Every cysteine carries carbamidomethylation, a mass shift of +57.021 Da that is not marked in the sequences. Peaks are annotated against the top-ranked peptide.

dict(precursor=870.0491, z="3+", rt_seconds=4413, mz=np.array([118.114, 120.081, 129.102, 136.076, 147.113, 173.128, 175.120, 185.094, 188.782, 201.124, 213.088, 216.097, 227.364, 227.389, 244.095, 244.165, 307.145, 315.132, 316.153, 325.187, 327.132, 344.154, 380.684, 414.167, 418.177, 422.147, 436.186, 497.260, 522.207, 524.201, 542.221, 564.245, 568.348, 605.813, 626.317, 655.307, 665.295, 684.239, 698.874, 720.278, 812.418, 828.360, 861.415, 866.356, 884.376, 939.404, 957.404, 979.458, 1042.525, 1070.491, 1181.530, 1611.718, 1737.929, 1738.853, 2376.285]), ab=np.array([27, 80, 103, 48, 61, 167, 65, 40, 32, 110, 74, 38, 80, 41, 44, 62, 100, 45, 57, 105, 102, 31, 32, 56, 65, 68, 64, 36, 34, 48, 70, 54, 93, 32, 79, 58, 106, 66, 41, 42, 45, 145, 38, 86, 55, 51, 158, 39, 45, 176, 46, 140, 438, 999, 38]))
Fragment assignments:
1070.491  y8
173.128  a2
957.404  y7
828.360  y6
1611.718  y13
201.124  b2
665.295  y5
129.102  y1-H2O
327.132  internal PDN
307.145  y2
866.356  b7-H2O
120.081  imm. F
542.221  internal PDNSQ
418.177  y3-H2O
436.186  y3
147.113  y1
655.307  internal PDNSQL
316.153  b3
414.167  internal PDNS
884.376  b7
564.245  y4
939.404  y7-H2O
136.076  imm. Y
1181.530  y9-NH3
720.278  b6-NH3
979.458  b8-H2O
522.207  internal VDFC
Peptide call: TVDFCNFIPDNSQLEYTQECK
Match confidence: 99%
Modified residues: only the fixed ones; Molecular formula: C112H166N28O40S2; Mass error: -0.1 ppm; Explained intensity: 45%; Protein: Regulator of MON1-CCZ1 complex (RMC1, Q96DM3); Location: 87-107

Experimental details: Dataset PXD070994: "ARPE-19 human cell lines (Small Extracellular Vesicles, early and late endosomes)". Material from Homo sapiens was analysed. Experimental condition: strain: ARPE-19; material: late endosomes; genotype: wild type. The protease here was trypsin. Data acquired on Q Exactive HF.